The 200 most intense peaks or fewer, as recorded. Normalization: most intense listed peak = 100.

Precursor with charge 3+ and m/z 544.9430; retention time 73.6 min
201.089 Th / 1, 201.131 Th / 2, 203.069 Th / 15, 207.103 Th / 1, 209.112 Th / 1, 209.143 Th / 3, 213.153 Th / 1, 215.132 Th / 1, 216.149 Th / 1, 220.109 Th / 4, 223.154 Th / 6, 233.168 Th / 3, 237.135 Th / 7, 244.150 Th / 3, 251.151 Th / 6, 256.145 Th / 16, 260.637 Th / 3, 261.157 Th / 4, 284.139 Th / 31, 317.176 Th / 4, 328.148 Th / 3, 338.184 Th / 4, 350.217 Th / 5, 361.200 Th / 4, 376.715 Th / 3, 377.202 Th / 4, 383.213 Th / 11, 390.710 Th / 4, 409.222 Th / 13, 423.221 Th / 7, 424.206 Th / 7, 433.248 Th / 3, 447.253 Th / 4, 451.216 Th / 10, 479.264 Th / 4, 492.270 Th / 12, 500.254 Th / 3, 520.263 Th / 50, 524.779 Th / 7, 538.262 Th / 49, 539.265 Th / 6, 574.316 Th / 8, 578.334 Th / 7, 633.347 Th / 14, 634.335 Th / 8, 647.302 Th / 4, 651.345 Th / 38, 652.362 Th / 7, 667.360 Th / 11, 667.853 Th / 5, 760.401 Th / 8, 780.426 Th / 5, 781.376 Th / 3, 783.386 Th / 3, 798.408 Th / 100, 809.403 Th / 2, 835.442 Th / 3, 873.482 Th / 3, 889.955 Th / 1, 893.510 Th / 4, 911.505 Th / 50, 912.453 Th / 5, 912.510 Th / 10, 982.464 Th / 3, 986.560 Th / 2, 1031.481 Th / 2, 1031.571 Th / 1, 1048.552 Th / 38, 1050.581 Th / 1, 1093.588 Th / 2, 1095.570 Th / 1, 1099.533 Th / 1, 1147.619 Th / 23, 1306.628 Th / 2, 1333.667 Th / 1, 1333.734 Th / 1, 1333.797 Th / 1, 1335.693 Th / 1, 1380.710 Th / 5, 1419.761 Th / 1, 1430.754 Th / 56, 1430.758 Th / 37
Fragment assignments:
338.184 y2
409.222 y3
538.262 y4
651.345 y5
798.408 y6
911.505 y7
1048.552 y8
524.779 y8++
1147.619 y9
574.316 y9++
667.360 y10++
1430.758 y11
203.069 b2
982.464 b8
1095.570 b9
633.347 y5-H2O
317.176 y5-H2O++
781.376 y6-NH3
390.710 y6-H2O++
447.253 y7-H2O++
201.089 int(EA)
223.154 int(HI-CO)
237.135 int(VH)
251.151 int(HI)
256.145 int(PW-CO)
284.139 int(PW)
350.217 int(VHI)
520.263 int(PWVH)
539.265 y4 iso1
912.510 y7 iso1
Interpretation: SDPWVHIFLEAYR
Confidence in the match: 0.99
Other contenders: none found
Theoretical neutral mass: 1631.8096 Da; Matched intensity: 70%; Backbone bonds with an ion: 10 of 12; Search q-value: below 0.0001; Neutral mass: 1631.807 Da

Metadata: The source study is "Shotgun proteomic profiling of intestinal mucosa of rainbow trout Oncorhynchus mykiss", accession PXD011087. Biological source: Oncorhynchus mykiss. The sample: material: posterior intestinal mucosa; treatment: Yersinia ruckeri biotype 2 (A7959-11) bath exposure; time: 3 days post exposure; extract: FASP tryptic digest. Proteins were digested with trypsin. Acquired on TripleTOF 5600.